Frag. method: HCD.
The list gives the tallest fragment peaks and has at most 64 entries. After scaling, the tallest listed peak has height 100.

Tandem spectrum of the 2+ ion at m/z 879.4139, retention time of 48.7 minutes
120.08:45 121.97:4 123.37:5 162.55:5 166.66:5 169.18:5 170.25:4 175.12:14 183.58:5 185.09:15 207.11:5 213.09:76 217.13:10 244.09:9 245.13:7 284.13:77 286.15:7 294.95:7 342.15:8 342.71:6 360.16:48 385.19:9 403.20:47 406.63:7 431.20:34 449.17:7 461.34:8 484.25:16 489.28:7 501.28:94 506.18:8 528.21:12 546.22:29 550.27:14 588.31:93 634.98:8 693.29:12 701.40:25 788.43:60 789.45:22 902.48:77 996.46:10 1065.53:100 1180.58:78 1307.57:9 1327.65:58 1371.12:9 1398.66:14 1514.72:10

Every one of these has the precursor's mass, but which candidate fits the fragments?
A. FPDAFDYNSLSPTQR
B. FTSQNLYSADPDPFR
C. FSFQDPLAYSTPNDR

The answer is FPDAFDYNSLSPTQR, option A.

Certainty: 99%
Ions assigned: y1 at 175.12 | y4 at 501.28 | y5 at 588.31 | y6 at 701.40 | y7 at 788.43 | y8 at 902.48 | y9 at 1065.53 | y10 at 1180.58 | y11 at 1327.65 | y12 at 1398.66 | b2 at 245.13 | b3 at 360.16 | b4 at 431.20 | b6 at 693.29 | y2-NH3 at 286.15 | y4-NH3 at 484.25 | b3-H2O at 342.15 | a2 at 217.13 | a4 at 403.20 | int(SP) at 185.09 | int(PD) at 213.09 | int(PDA) at 284.13 | int(DAFD) at 449.17 | int(PDAFD) at 546.22 | Imm-F at 120.08